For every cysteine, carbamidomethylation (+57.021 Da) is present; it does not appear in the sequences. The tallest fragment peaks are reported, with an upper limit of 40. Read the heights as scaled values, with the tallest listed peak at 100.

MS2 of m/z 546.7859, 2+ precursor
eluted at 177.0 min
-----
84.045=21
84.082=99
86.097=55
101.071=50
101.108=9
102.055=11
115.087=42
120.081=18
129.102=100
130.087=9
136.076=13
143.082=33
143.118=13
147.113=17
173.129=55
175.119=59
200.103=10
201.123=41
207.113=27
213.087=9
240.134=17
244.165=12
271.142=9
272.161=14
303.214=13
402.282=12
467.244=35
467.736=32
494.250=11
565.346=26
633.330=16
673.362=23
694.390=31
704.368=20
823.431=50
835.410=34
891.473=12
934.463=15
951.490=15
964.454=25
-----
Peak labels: 175.119 y1, 633.330 y6, 704.368 y7, 835.410 y8, 964.454 y9, 240.134 b2-H2O, 101.108 a1, 84.045 immonium E-H2O, 84.082 immonium K-NH3, 102.055 immonium E
Peptide call: KEMASGVNTR
Reliability: 90%
Other contenders: none
Modifications: none; Molecular formula: C43H77N15O16S; Precursor error: +16.4 ppm; Bonds covered: 5 of 9; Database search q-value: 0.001; Protein: V-type proton ATPase subunit a (ATP6V0A1, A0ABI7X4V1); Location: 255-264; Taxon: Felis catus; Measured neutral mass: 1091.557 Da
Further peaks fit a co-eluting peptide: AAQEEYVKR [z=2] - 143.082 b2, 271.142 b3, 303.214 y2, 402.282 y3, 565.346 y4, 694.390 y5, 823.431 y6, 951.490 y7

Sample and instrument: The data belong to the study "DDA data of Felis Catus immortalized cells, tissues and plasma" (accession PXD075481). Sample species: Felis catus. The sample: material: brain tissue; health: healthy. Enzyme used for proteolysis: trypsin. Spectra were acquired by HCD fragmentation; the instrument was Q Exactive HF.